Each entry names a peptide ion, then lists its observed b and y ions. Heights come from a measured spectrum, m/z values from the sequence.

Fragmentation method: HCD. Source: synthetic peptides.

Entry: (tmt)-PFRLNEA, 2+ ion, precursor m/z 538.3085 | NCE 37
219.098 60 y2+
327.223 80 b1+
333.140 80 y3+
372.242 100 b4++
429.263 599 b5++
474.291 819 b2+
493.785 999 b6++
602.326 120 y5+
630.393 100 b3+
743.477 100 b4+
749.394 180 y6+
857.519 60 b5+

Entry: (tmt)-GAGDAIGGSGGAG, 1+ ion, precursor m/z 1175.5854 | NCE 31
287.192 30 b1+
358.229 120 b2+
415.250 30 b3+
462.194 30 y7+
530.277 440 b4+
575.278 30 y8+
601.314 999 b5+
714.398 460 b6+
771.420 210 b7+
828.441 170 b8+
915.473 170 b9+
972.495 120 b10+
1029.516 130 b11+
1100.553 160 b12+

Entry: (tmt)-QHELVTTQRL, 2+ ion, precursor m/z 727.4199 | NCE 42
132.102 20 y1+
288.203 110 y2+
358.229 999 b1+
416.262 90 y3+
418.745 170 b5++
469.269 50 b6++
495.288 400 b2+
517.309 110 y4+
548.809 30 y9++
618.357 160 y5+
624.330 849 b3+
661.873 70 b9++
717.425 360 y6+
737.414 529 b4+
830.509 370 y7+
836.483 340 b5+
937.530 60 b6+
959.552 250 y8+
1038.578 30 b7+
1096.611 350 y9+

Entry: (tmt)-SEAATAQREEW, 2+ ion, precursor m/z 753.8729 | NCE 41
205.097 160 y1+
317.202 310 b1+
446.245 679 b2+
517.282 689 b3+
522.785 120 b8++
587.307 120 b9++
588.319 999 b4+
619.283 140 y4+
651.828 80 b10++
689.367 939 b5+
747.342 70 y5+
760.404 500 b6+
818.379 150 y6+
888.462 310 b7+
919.427 140 y7+
990.464 220 y8+
1061.501 430 y9+
1190.544 160 y10+

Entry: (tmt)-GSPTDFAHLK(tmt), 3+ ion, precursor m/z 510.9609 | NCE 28
313.713 989 y3++
349.232 170 y4++
374.224 70 b2+
376.276 779 y1+
422.766 350 y5++
480.279 20 y6++
489.360 999 y2+
521.761 569 b8++
572.324 50 b4+
578.303 180 b9++
579.329 40 y8++
626.419 420 y3+
687.351 849 b5+
697.456 80 y4+
834.419 230 b6+
905.457 609 b7+

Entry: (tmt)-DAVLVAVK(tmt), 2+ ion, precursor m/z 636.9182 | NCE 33
345.197 500 b1+
376.276 669 y1+
416.234 529 b2+
475.344 420 y2+
515.303 919 b3+
546.381 849 y3+
628.387 999 b4+
645.450 699 y4+
727.455 699 b5+
758.534 619 y5+
798.492 470 b6+
857.602 190 y6+
897.561 230 b7+
928.639 170 y7+

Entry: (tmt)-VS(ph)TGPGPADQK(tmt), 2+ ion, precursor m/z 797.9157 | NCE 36
329.239 450 b1+
376.276 290 y1+
394.229 40 y5++
471.266 30 y7++
496.237 50 b2+
499.777 30 y8++
504.334 999 y2+
597.285 20 b3+
619.361 170 y3+
654.306 40 b4+
690.398 30 y4+
787.451 220 y5+
808.380 30 b6+
844.473 90 y6+
941.525 300 y7+
998.547 220 y8+
1091.497 40 b9+
1099.594 120 y9+

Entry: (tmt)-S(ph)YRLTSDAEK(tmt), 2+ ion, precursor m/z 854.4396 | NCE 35
376.276 599 y1+
505.318 100 y2+
574.827 60 y8++
576.355 999 y3+
656.359 240 y9++
691.382 130 y4+
778.414 80 y5+
879.462 130 y6+
992.546 170 y7+

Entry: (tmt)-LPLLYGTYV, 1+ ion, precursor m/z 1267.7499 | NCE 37
281.150 50 y2+
343.254 999 b1+
440.307 250 b2+
553.391 539 b3+
666.475 260 b4+
829.539 60 b5+
886.560 50 b6+
987.608 20 b7+

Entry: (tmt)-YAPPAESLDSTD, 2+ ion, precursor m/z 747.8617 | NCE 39
134.045 40 y1+
235.092 130 y2+
322.124 10 y3+
393.234 280 b1+
464.271 999 b2+
561.323 190 b3+
729.413 410 b5+
858.456 260 b6+
945.488 190 b7+
1058.572 20 b8+
1173.599 50 b9+